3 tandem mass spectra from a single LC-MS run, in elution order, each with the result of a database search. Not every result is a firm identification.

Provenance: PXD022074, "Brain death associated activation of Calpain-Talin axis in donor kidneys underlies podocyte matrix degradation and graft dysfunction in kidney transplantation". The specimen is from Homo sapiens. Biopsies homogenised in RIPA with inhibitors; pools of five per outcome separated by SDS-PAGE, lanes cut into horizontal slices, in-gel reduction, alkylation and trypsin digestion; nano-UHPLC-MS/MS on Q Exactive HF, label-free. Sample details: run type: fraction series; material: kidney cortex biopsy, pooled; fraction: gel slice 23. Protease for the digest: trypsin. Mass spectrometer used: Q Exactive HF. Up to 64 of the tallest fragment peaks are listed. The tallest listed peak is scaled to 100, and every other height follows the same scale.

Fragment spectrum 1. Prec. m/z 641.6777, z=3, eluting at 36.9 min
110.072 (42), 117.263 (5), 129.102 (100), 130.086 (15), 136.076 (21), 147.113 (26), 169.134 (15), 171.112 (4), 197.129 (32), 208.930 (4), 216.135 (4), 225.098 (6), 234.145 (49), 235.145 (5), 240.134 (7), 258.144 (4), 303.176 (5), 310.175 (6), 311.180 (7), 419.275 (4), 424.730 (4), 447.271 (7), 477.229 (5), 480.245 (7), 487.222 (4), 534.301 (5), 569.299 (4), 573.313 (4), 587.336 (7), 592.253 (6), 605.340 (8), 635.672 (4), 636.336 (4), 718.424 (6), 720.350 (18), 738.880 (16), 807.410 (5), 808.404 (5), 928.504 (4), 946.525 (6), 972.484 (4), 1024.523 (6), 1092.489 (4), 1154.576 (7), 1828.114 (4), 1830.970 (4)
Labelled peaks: 147.113 y1 | 234.145 y2 | 477.229 y4 | 592.253 y5 | 720.350 y6 | 424.730 y7++ | 738.880 y13++ | 807.410 y14++ | 197.129 b2 | 447.271 b4 | 534.301 b5 | 605.340 b6 | 303.176 b6++ | 718.424 b7 | 946.525 b9 | 129.102 y1-H2O | 130.086 y1-NH3 | 216.135 y2-H2O | 480.245 y8-H2O++ | 587.336 b6-H2O | 169.134 a2 | 419.275 a4 | 635.672 p-H2O+++ | 171.112 int GI | 225.098 int HS | 240.134 int EK-H2O | 258.144 int EK | 110.072 imm(H)
Assignment: (+26)-LGIHSALLDEKKDQDSK (prob. 85%)
Explained intensity: 81% | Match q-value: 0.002

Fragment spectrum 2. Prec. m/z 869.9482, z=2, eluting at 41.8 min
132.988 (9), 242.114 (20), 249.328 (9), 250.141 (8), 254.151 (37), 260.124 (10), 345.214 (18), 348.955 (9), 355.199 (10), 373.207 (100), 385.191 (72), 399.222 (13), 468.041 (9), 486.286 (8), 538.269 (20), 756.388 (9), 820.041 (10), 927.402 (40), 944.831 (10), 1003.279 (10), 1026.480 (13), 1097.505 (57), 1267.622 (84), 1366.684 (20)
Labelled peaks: 538.269 y4 | 927.402 y7 | 1026.480 y8 | 1097.505 y9 | 1267.622 y11 | 1366.684 y12 | 260.124 b3 | 373.207 b4 | 242.114 b3-H2O | 355.199 b4-H2O | 345.214 a4
Assignment: TTGLVGLAVC(pam)NTPHER (prob. 40%)

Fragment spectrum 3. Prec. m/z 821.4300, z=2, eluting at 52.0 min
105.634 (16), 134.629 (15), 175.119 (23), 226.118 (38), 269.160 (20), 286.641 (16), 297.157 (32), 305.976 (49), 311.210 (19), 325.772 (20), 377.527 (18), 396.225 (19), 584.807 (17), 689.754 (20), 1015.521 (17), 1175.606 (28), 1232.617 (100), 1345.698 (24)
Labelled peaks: 175.119 y1 | 1175.606 y10 | 1232.617 y11 | 1345.698 y12 | 226.118 b3 | 297.157 b4 | 269.160 a4 | 396.225 int PGAIG
Assignment: APGAIGPYS(fo)QAVLVDR (prob. 35%)